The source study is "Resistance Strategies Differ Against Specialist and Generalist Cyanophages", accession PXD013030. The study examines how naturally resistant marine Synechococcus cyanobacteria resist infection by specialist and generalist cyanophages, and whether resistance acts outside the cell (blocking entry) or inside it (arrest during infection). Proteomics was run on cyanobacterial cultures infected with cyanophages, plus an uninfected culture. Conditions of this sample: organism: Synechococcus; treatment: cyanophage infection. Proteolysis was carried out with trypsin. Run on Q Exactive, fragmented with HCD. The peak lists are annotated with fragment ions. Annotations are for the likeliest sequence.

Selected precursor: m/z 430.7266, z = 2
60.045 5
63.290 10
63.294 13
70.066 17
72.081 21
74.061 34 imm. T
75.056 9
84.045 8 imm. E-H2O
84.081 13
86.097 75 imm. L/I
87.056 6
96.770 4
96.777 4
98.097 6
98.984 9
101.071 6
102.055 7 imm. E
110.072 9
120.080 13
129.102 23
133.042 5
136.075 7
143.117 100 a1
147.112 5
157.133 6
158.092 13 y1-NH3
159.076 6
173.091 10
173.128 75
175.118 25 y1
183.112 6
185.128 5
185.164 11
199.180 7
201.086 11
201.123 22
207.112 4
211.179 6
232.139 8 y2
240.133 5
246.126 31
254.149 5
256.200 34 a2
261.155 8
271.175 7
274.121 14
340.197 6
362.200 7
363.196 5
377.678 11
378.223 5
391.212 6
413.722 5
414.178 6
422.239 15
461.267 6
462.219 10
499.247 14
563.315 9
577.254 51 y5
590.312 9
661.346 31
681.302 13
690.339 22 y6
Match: [Carbamidomethyl]-ILDTEGR
Match confidence: probable
Runners-up: n/a
Chemical formula: C35H61N11O14; Monoisotopic mass: 859.4399 Da; Error: -1.5 ppm; Share of listed intensity explained: 39%; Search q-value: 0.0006; Precursor neutral mass: 859.439 Da; Stretches of unproven order: D3-E5